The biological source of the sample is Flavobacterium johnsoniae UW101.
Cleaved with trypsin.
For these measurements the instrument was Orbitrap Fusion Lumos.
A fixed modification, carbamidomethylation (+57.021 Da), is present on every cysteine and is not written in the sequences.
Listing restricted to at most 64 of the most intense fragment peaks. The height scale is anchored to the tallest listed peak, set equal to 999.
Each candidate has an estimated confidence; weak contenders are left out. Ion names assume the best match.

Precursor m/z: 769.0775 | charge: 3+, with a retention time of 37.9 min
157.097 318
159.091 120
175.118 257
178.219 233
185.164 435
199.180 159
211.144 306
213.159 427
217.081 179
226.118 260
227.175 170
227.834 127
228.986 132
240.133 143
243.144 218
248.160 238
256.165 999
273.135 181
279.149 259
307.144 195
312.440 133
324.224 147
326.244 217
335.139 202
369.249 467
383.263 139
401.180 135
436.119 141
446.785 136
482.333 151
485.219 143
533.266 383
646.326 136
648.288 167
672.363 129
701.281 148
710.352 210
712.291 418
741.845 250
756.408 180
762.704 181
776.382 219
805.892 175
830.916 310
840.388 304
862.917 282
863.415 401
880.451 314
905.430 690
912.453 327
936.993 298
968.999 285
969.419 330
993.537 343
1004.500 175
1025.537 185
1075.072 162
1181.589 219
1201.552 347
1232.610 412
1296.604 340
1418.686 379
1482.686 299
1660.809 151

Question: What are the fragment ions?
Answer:
| m/z | ion |
|---|---|
| 175.118 | y1 +R |
| 712.291 | y6 |
| 840.388 | y7 +K |
| 969.419 | y8 +E |
| 485.219 | y8++ |
| 1181.589 | y10 +LV |
| 1296.604 | y11 +D |
| 1482.686 | y12 +W |
| 741.845 | y12++ |
| 805.892 | y13++ +K |
| 862.917 | y14++ +N |
| 912.453 | y15++ +V |
| 968.999 | y16++ +L |
| 1025.537 | y17++ +I |
| 1075.072 | y18++ +V |
| 157.097 | b2 +GV |
| 256.165 | b3 +V |
| 369.249 | b4 +I |
| 482.333 | b5 +L |
| 533.266 | y5-CH4SO |
| 905.430 | y8-CH4SO |
| 1004.500 | y9-CH4SO |
| 1232.610 | y11-CH4SO |
| 1418.686 | y12-CH4SO |
| 830.916 | y14-CH4SO++ |
| 880.451 | y15-CH4SO++ |
| 936.993 | y16-CH4SO++ |
| 993.537 | y17-CH4SO++ |
| 326.244 | internal VIL |
| 159.091 | imm. W |
| 863.415 | y14++ isotope |

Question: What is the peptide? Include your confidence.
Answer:
- GVVILVNKWDLVEKDTM(+15.99)SSR [99%]

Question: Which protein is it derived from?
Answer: GTPase Der (der, A5FIR0), residues 290 to 309.

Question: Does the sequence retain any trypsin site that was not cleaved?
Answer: The sequence shows 2: after K8 and K14.